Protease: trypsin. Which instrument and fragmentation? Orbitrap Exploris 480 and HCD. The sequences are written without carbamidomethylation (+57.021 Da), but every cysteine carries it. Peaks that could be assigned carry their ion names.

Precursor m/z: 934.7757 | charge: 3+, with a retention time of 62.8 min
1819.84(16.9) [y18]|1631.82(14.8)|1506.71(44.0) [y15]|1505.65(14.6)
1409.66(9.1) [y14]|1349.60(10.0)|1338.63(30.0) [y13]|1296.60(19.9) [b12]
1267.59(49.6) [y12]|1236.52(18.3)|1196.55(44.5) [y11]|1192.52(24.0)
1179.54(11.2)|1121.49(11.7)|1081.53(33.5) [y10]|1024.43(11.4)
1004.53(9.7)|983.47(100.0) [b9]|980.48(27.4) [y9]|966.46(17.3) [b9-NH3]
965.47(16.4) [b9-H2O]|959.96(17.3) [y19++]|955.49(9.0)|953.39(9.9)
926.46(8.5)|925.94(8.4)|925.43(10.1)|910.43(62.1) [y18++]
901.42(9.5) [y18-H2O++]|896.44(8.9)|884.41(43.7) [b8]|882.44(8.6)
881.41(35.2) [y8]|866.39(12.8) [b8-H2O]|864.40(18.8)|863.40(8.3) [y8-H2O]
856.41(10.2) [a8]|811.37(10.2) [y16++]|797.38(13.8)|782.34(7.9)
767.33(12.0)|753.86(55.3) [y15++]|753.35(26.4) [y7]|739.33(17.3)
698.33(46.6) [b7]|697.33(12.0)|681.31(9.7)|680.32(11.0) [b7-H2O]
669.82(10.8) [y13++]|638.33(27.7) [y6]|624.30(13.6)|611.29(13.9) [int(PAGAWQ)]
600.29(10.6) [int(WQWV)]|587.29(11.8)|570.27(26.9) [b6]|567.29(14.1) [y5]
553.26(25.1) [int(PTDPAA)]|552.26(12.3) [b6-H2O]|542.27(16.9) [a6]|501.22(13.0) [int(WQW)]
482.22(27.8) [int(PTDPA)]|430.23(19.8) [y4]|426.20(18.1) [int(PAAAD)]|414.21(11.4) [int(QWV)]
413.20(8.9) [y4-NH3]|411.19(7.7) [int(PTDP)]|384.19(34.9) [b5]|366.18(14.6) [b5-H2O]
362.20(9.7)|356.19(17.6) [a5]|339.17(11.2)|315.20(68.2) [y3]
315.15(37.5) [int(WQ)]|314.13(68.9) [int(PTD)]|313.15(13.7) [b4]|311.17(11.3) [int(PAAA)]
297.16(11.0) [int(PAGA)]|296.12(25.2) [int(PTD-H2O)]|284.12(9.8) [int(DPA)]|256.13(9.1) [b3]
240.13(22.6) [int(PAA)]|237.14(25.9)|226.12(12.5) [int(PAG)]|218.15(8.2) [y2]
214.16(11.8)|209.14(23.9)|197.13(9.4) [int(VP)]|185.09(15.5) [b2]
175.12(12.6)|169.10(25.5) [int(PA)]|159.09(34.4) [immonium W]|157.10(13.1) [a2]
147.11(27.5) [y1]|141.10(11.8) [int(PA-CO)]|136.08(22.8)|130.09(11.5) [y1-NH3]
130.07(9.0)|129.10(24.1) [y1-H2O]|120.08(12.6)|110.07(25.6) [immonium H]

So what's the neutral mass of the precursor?
Mass (neutral) 2801.305 Da, computed as (m/z − 1.00728) × 3.

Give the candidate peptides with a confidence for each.
SPAGAWQWVPTDPAAADTVQDAHDPAK
Confidence in the match: 99%
Also possible: none

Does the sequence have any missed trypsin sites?
Zero.

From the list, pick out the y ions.
y1, y2, y3, y4, y5, y6, y7, y8, y9, y10, y11, y12, y13, y14, y15, y16, y18 and y19.